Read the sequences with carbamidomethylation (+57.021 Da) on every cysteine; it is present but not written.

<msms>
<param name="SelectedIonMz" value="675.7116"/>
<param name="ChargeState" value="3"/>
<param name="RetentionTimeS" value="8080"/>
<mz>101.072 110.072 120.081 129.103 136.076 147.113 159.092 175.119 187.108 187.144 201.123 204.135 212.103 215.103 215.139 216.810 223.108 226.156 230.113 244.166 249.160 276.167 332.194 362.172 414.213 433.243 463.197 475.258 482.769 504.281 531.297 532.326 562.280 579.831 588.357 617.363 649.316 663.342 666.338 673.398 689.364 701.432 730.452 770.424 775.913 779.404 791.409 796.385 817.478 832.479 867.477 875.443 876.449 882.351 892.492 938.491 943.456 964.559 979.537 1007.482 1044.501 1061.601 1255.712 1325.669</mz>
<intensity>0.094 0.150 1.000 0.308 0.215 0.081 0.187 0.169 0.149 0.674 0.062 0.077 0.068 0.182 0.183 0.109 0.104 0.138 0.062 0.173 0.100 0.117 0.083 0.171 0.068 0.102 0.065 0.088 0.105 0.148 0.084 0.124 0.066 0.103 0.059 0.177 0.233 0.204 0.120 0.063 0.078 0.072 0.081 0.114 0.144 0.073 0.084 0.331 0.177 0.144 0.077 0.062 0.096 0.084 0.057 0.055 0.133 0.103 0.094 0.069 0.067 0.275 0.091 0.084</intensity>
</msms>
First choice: IYHKLDPPPFSLIVETR
Assignment confidence: very strong
PTMs: none
Chemical formula: C96H149N23O25
Calculated monoisotopic mass: 2024.1095 Da
Backbone bonds with an ion: 11 of 16
Matched peaks:
| m/z | ion |
|---|---|
| 175.119 | y1 |
| 276.167 | y2 |
| 504.281 | y4 |
| 617.363 | y5 |
| 730.452 | y6 |
| 817.478 | y7 |
| 964.559 | y8 |
| 1061.601 | y9 |
| 579.831 | y10²⁺ |
| 1255.712 | y11 |
| 414.213 | b3 |
| 770.424 | b6 |
| 867.477 | b7 |
| 482.769 | b8²⁺ |
| 531.297 | b9²⁺ |
| 249.160 | a2 |
| 110.072 | Imm-H |
| 120.081 | Imm-F |
| 136.076 | Imm-Y |

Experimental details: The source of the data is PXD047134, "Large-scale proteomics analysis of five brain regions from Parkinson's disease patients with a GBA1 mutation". The sample under study is from Homo sapiens. The sample: material: brain tissue; clinical group: idiopathic Parkinson's disease. Digest: trypsin. Spectra from Q Exactive HF, fragmentation method HCD.